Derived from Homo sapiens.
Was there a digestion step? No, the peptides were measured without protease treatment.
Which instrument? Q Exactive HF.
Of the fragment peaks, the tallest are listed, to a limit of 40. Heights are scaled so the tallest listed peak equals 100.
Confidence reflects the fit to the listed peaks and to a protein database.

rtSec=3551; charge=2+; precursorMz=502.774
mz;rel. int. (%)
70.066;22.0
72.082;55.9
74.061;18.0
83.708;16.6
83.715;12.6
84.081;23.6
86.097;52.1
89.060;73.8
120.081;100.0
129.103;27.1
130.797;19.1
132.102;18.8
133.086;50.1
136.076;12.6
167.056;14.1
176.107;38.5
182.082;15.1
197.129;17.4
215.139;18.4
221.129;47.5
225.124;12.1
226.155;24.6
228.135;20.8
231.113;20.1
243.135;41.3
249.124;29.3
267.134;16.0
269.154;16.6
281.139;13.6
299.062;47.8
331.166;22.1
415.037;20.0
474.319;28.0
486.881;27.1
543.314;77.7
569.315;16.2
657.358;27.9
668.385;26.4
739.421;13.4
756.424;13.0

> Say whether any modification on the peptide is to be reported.
No, there is none to report.

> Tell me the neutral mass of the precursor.
Applying (m/z − 1.00728) × 2 yields 1003.533 Da.

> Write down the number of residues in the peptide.
Residue count: 9.

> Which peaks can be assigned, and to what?
y1 +L at 132.10; y5 at 543.31; y6 +N at 657.36; y7 +V at 756.42; b2 +FT at 249.12; y2-18 at 243.14; b2-18 at 231.11; a2 at 221.13; int PK at 226.16; imm. P at 70.07; imm. V at 72.08; imm. T at 74.06; imm. K-17 at 84.08; imm. L/I at 86.10; imm. F at 120.08

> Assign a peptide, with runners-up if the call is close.
FTVNPKGEL
Certainty: firm
Other possibilities: none close

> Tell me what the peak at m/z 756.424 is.
That peak, m/z 756.424, is y7: the last 7 residues (VNPKGEL), charge 1+.